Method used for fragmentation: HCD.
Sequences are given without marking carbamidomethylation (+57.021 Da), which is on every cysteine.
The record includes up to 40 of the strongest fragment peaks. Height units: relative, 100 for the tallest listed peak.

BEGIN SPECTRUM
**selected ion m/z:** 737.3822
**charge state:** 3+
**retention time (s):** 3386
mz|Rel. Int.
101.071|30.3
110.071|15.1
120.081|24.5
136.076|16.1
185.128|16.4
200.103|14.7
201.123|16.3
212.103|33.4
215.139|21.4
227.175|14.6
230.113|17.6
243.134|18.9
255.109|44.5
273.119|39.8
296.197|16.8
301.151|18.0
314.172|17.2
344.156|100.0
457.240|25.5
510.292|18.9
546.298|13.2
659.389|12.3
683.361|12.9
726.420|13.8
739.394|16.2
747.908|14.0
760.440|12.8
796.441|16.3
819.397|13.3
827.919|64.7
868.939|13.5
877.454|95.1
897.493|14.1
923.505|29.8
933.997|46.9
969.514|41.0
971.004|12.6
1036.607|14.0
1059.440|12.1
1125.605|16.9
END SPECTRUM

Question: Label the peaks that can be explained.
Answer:
546.298	y4
659.389	y5 +L
796.441	y6 +H
897.493	y7 +T
1125.605	y9 +DL
747.908	y12++ +QQL
827.919	y13++ +C
877.454	y14++ +V
933.997	y15++ +I
969.514	y16++ +A
273.119	b2 +(+43.01)-TQ
344.156	b3 +A
457.240	b4 +I
739.394	y12-NH3++
868.939	y14-NH3++
255.109	b2-H2O
185.128	int. AI
200.103	int. QA
215.139	int. LT
101.071	Q immonium
110.071	H immonium

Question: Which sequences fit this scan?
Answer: (+43.01)-TQAIVCQQLDLTHLKERN 0.99

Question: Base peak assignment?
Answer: m/z 344.156 is labelled b3, which refers to the first 3 residues (TQA), charge 1+.

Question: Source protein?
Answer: ATP-binding cassette sub-family E member 1 (ABCE1, P61221), residues 196 to 213.

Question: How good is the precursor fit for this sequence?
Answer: The calculated value is m/z 737.3831, and the resulting error is -1.2 ppm.